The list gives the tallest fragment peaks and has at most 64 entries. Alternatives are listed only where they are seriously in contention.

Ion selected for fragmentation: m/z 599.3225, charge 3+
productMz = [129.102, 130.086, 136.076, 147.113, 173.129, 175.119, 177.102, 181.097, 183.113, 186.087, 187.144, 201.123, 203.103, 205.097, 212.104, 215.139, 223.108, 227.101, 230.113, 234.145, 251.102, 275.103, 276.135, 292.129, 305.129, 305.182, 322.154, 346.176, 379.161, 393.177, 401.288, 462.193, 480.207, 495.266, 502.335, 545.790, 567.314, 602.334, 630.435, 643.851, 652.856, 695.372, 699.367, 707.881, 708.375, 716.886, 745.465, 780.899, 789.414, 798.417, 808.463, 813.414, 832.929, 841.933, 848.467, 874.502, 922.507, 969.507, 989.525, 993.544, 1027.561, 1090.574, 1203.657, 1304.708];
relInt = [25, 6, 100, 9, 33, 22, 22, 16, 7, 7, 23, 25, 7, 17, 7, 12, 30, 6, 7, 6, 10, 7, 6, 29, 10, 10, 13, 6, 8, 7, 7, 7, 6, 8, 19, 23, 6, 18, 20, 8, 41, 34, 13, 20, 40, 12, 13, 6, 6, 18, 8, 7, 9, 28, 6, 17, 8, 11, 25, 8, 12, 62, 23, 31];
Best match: ISYQTLTDEDKTLIR, near certain, 99%
Elemental formula: C78H130N20O28
Calculated mass: 1794.9363 Da
Explained intensity: 71%
Backbone bonds with an ion: 12 of 14
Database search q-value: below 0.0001
Neutral mass: 1794.946 Da
Residues whose order the peaks leave open: E9-D10
Matched peaks: 136.08 imm Y; 1090.57 y9; 652.86 y11 2+; 708.38 y12-NH3 2+; 173.13 a2; 1304.71 y11; 223.11 internal SY-CO; 292.13 internal YQ; 841.93 y14 2+; 989.53 y8; 201.12 b2; 187.14 internal TL-CO; 545.79 y9 2+; 1203.66 y10; 175.12 y1; 630.44 y5; 707.88 y12-H2O 2+; 502.34 y4; 798.42 y13 2+; 602.33 y10 2+; 874.50 y7; 716.89 y12 2+; 215.14 internal TL; 251.10 internal SY; 832.93 y14-H2O 2+; 643.85 y11-H2O 2+; 495.27 y8 2+; 379.16 internal SYQ; 401.29 y3; 183.11 b2-H2O; 230.11 internal QT; 212.10 internal QT-H2O; 393.18 internal YQT; 480.21 internal SYQT; 346.18 b3-H2O; 789.41 b7-H2O

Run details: The sample was prepared from Maribacter sp. MAR_2009_72. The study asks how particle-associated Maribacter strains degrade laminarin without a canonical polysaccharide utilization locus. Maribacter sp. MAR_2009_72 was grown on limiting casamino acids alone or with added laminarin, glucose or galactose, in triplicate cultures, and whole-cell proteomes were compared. Sample conditions: strain: MAR_2009_72 (DSM 29384); material: cells; medium: HaHa_100V with 0.3 g/L casamino acids; treatment: galactose; dose: 2 g/L; time: harvest at OD600 0.25. Enzyme: trypsin. Recorded with HCD fragmentation (instrument: Q Exactive HF).